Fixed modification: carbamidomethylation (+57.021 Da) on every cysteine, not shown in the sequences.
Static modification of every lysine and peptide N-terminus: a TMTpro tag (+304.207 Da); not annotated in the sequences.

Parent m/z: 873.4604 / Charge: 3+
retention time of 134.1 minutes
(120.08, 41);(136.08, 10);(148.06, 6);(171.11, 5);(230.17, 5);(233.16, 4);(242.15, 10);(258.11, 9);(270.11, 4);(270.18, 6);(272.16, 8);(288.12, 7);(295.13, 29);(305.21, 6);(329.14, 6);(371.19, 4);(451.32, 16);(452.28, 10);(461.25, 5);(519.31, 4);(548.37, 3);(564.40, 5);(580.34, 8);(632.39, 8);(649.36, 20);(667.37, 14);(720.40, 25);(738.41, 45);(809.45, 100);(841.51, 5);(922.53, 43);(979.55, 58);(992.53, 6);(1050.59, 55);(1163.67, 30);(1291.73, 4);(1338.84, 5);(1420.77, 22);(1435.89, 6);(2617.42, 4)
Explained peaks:
y1 148.06
y2 295.13
b1 452.28
b2 580.34
b3 667.37
b4 738.41
b5 809.45
b6 922.53
b7 979.55
b8 1050.59
b9 1163.67
b10 1291.73
b11 1420.77
b3-H2O 649.36
b4-H2O 720.40
int IG 171.11
int LQ 242.15
int QE 258.11
int EAS-H2O 270.11
int LVG 270.18
int EAS 288.12
int QEA 329.14
int LQE 371.19
imm F 120.08
imm Y 136.08
whole tag 305.21
ID: FQSAAIGALQEASEAYLVGLFE
Confidence in the match: 99%
Formula: C114[13C]7H185N25[15N]2O37
Calculated monoisotopic mass: 2617.3600 Da
Explained intensity: 87%
Cleavages seen: 13 of 21
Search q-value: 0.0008
Neutral mass: 2617.359 Da
Order not fixed by the main ion series: A12-L20

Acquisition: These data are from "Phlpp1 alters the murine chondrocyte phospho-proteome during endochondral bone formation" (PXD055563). This one is from Mus musculus. The peptides result from digestion with trypsin. Data acquired on Orbitrap Fusion Lumos.